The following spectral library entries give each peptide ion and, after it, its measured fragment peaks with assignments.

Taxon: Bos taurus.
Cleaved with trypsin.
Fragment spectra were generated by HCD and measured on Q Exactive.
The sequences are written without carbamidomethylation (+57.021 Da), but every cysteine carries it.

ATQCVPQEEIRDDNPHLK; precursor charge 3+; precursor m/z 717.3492
peak 145.097 I=49 (a2)
peak 147.113 I=41 (y1)
peak 155.081 I=71 (b2-H2O)
peak 173.092 I=76 (b2)
peak 175.119 I=181
peak 177.693 I=18
peak 179.339 I=37
peak 179.358 I=26
peak 198.088 I=23
peak 199.109 I=19
peak 201.087 I=45
peak 212.104 I=22
peak 215.137 I=34
peak 215.768 I=110
peak 215.795 I=152
peak 230.115 I=48
peak 232.112 I=36
peak 240.098 I=30
peak 259.141 I=28
peak 260.198 I=34 (y2)
peak 272.070 I=58
peak 276.165 I=19
peak 283.141 I=74 (b3-H2O)
peak 297.155 I=18
peak 301.154 I=20 (b3)
peak 303.968 I=33
peak 304.008 I=35
peak 318.178 I=24
peak 319.335 I=18
peak 328.149 I=28
peak 329.154 I=30
peak 331.148 I=24
peak 370.170 I=53
peak 371.139 I=23
peak 388.169 I=19
peak 390.252 I=22
peak 423.226 I=18
peak 424.224 I=34
peak 441.241 I=30
peak 442.240 I=35
peak 451.225 I=22
peak 461.180 I=43 (b4)
peak 469.236 I=38
peak 490.300 I=266
peak 491.301 I=492
peak 494.307 I=22 (y4)
peak 495.308 I=25
peak 525.281 I=28
peak 530.935 I=72
peak 543.294 I=29
peak 561.305 I=22
peak 588.802 I=20
peak 597.785 I=21
peak 608.350 I=79 (y5)
peak 625.311 I=89
peak 632.786 I=26
peak 647.313 I=21
peak 652.309 I=52
peak 653.986 I=151
peak 654.658 I=61
peak 655.360 I=20
peak 657.362 I=65
peak 660.327 I=24
peak 666.304 I=54
peak 672.401 I=42
peak 673.376 I=129
peak 681.373 I=48
peak 682.357 I=47
peak 683.333 I=38
peak 699.388 I=274
peak 700.371 I=412
peak 706.327 I=21
peak 708.339 I=33
peak 708.845 I=75
peak 711.333 I=22
peak 711.676 I=46 (precursor-NH3+++)
peak 711.810 I=28
peak 712.351 I=20
peak 722.844 I=65
peak 741.351 I=34
peak 747.874 I=28
peak 786.887 I=47 (y13-H2O++)
peak 787.405 I=36
peak 795.898 I=999 (y13++)
peak 796.566 I=33
peak 808.467 I=88
peak 845.432 I=205 (y14++)
peak 852.403 I=23
peak 859.880 I=21
peak 890.409 I=33
peak 916.932 I=30 (y15-NH3++)
peak 917.426 I=42 (y15-NH3++ isotope)
peak 925.448 I=298 (y15++)
peak 980.972 I=97 (y16-NH3++)
peak 983.435 I=34
peak 989.475 I=103 (y16++)
peak 1003.508 I=28
peak 1021.472 I=25
peak 1098.478 I=21
peak 1104.550 I=23
Confidence in the match: very high

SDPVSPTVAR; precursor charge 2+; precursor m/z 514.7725
peak 143.118 I=119
peak 147.112 I=161
peak 157.061 I=83
peak 166.061 I=70
peak 169.133 I=438
peak 171.113 I=71
peak 175.072 I=67 (a2)
peak 175.119 I=118 (y1)
peak 181.061 I=54
peak 181.097 I=30
peak 185.164 I=28
peak 197.128 I=378
peak 199.180 I=130
peak 201.123 I=78
peak 203.067 I=69 (b2)
peak 209.092 I=36
peak 209.140 I=62
peak 216.067 I=56
peak 216.105 I=116
peak 216.150 I=35
peak 216.295 I=34
peak 216.324 I=38
peak 216.358 I=171
peak 216.381 I=165
peak 216.407 I=41
peak 223.107 I=125
peak 234.123 I=56
peak 234.146 I=71
peak 237.134 I=48
peak 241.082 I=37
peak 242.149 I=32
peak 242.185 I=34
peak 244.166 I=54
peak 249.159 I=80
peak 251.149 I=143
peak 258.142 I=33
peak 261.155 I=78
peak 262.086 I=51
peak 272.169 I=33 (y5++)
peak 276.166 I=43
peak 284.160 I=143 (PVS internal)
peak 300.117 I=67 (b3)
peak 303.965 I=46
peak 304.001 I=86
peak 315.683 I=41 (y6++)
peak 358.155 I=36
peak 360.226 I=29
peak 364.678 I=43
peak 371.194 I=39 (a4)
peak 399.186 I=36 (b4)
peak 404.738 I=66 (y8-H2O++)
peak 413.742 I=506 (y8++)
peak 429.198 I=36
peak 436.208 I=43
peak 449.237 I=38
peak 458.758 I=80
peak 498.224 I=37
peak 505.255 I=79
peak 505.747 I=99
peak 543.325 I=353 (y5)
peak 557.338 I=67
peak 567.177 I=33
peak 585.287 I=30
peak 586.365 I=40
peak 609.163 I=35
peak 624.312 I=39
peak 630.356 I=999 (y6)
peak 631.368 I=196
peak 659.349 I=46
peak 672.364 I=34
peak 713.412 I=93
peak 728.349 I=183
peak 729.442 I=161
peak 730.427 I=66
peak 758.322 I=42
peak 769.422 I=98
peak 770.395 I=37
peak 777.400 I=119
peak 784.306 I=37
peak 788.413 I=289
peak 801.319 I=60
peak 815.394 I=37
peak 826.480 I=236 (y8)
peak 827.473 I=65
peak 1028.414 I=29
Confidence in the match: high